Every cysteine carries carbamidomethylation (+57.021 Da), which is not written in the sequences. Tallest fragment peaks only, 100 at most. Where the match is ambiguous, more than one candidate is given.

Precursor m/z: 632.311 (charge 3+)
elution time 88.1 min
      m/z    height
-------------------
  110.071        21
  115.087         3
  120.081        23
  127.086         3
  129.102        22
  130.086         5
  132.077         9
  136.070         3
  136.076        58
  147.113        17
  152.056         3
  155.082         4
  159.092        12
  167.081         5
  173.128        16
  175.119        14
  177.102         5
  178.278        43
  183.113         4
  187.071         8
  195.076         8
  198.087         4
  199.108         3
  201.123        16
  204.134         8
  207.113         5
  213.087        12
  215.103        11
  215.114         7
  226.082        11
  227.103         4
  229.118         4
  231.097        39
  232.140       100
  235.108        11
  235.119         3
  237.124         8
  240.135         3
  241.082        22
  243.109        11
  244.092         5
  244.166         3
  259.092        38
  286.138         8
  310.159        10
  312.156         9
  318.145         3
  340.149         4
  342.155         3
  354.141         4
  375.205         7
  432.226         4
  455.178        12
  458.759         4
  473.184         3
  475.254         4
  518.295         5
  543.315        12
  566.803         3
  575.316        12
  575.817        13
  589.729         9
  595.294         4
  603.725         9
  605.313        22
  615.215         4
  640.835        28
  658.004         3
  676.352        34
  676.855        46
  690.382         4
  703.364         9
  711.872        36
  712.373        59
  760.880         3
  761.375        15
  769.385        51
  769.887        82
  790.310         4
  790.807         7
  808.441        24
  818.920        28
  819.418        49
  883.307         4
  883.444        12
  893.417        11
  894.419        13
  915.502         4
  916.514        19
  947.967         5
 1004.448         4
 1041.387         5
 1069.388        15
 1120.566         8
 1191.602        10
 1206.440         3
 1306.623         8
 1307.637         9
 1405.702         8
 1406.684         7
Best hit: EEVDAAMNARPHKVDGR, probability 99%
Modifications: none
Calculated mass: 1893.9115 Da
Intensity explained: 55%
Bond coverage: 11 of 16
Cleavage: one end was not made by the enzyme
Marked peaks:
110.071 immonium H
175.119 y1
215.114 y2-17
231.097 a2
232.140 y2
241.082 b2-18
259.092 b2
286.138 int(VDA)
340.149 b3-18
455.178 b4-18
473.184 b4
518.295 y9(2+)
566.803 y10-17(2+)
575.316 y10(2+)
575.817 y10(2+) M+1
640.835 y11(2+)
676.352 y12(2+)
676.855 y12(2+) M+1
703.364 y13-17(2+)
711.872 y13(2+)
712.373 y13(2+) M+1
769.385 y14(2+)
769.887 y14(2+) M+1
808.441 y7
818.920 y15(2+)
819.418 y15(2+) M+1
883.444 y16(2+)
947.967 prec(2+)
1405.702 y13-17

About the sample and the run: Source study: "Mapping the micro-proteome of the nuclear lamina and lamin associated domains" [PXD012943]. Taxonomy: Mus musculus. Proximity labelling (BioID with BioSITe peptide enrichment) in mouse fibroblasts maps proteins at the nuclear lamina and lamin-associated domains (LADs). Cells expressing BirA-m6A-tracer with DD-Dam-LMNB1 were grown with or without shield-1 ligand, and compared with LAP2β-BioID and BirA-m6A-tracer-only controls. Protein cleavage by trypsin. Fragment spectra were generated by HCD and measured on LTQ Orbitrap.